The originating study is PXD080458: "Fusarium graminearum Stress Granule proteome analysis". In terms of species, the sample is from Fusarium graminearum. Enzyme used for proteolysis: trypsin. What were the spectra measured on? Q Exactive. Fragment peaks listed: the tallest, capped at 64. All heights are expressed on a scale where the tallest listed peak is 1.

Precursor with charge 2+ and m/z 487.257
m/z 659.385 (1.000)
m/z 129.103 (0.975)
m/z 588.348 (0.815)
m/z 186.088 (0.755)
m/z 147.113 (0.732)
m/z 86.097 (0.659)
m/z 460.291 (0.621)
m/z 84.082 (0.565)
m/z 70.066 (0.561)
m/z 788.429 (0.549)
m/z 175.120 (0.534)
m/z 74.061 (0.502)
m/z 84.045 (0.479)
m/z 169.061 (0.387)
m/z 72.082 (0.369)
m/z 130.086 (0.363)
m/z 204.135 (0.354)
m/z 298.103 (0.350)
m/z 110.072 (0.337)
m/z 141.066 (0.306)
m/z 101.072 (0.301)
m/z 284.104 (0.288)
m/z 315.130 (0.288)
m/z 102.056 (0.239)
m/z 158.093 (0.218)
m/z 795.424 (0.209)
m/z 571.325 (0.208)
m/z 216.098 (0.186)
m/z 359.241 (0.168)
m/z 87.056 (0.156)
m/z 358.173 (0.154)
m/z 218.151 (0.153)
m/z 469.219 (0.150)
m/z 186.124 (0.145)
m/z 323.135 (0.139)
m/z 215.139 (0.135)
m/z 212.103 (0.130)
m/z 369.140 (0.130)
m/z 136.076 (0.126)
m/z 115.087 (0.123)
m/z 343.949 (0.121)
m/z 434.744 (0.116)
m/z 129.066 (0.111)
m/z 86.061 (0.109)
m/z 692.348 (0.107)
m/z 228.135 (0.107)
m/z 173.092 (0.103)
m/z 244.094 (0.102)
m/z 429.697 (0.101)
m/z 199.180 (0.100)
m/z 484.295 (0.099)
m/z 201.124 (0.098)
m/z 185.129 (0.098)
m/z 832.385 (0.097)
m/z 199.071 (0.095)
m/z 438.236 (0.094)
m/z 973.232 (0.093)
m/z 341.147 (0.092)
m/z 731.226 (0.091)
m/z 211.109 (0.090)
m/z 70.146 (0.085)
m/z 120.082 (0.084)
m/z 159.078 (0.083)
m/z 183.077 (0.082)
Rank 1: ANEAQTALR
Assignment confidence: almost certain, 99%
Bonds covered: 6 of 8
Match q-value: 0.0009
From protein: Uncharacterized protein (FUG_LOCUS257747, A0A2H3G442)
Neutral mass: 972.499 Da
Stretches of unproven order: A1-N2, A7-L8
Ion assignments:
175.120: y1 +R
359.241: y3 +AL
460.291: y4 +T
588.348: y5 +Q
659.385: y6 +A
788.429: y7 +E
186.088: b2 +AN
315.130: b3 +E
571.325: y5-NH3
169.061: b2-NH3
298.103: b3-NH3
369.140: b4-NH3
158.093: a2
74.061: imm(T)
84.045: imm(E-H2O)
86.097: imm(L/I)
87.056: imm(N)
101.072: imm(Q)
102.056: imm(E)